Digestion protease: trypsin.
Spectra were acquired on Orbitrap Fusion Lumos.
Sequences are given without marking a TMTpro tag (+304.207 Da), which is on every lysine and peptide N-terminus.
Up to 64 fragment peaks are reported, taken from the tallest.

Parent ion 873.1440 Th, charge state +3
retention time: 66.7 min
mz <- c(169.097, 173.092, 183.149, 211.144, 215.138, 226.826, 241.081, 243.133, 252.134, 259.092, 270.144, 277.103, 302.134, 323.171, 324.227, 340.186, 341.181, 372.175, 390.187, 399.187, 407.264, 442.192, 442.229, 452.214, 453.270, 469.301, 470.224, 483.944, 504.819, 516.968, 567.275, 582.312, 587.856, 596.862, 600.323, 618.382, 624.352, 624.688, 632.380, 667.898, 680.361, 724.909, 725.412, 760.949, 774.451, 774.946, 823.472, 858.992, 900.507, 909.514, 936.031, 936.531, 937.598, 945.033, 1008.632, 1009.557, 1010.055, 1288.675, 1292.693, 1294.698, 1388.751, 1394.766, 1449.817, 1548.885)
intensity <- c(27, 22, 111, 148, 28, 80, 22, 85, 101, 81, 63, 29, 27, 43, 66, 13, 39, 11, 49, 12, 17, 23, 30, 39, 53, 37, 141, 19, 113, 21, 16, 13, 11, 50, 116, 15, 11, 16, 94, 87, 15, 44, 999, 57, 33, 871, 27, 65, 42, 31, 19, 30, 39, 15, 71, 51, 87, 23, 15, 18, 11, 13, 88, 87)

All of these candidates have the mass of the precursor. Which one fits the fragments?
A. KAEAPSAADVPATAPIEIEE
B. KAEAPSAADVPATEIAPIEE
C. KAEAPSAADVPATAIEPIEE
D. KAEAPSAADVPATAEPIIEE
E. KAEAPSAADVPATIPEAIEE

Answer: D
Matched b and y fragment ions: 17 for A, 16 for B, 17 for C, 19 for D and 16 for E.

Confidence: high
Peak annotations:
y2: 277.103
y3: 390.187
y5: 600.323
b3: 937.598
b3 2+: 469.301
b4: 1008.632
b4 2+: 504.819
b6 2+: 596.862
b7 2+: 632.380
b8 2+: 667.898
b9: 1449.817
b9 2+: 725.412
b10: 1548.885
b10 2+: 774.946
b11 2+: 823.472
b12 2+: 858.992
b13 2+: 909.514
b14 2+: 945.033
b15 2+: 1009.557
y2-H2O: 259.092
y3-H2O: 372.175
y5-H2O: 582.312
b6-H2O 2+: 587.856
b13-H2O 2+: 900.507
b14-H2O 2+: 936.031
internal AP: 169.097
internal AT: 173.092
internal PI-CO: 183.149
internal PI: 211.144
internal IE-CO: 215.138
internal IE: 243.133
internal PAT-H2O: 252.134
internal PAT: 270.144
internal TAE: 302.134
internal PII: 324.227
internal EPI: 340.186
internal PATA: 341.181
internal TAEP: 399.187
internal PSAAD: 442.192
internal EPII: 453.270
internal PATAE: 470.224
internal PATAEP: 567.275
b14-H2O 2+ 13C: 936.531
b15 2+ 13C: 1010.055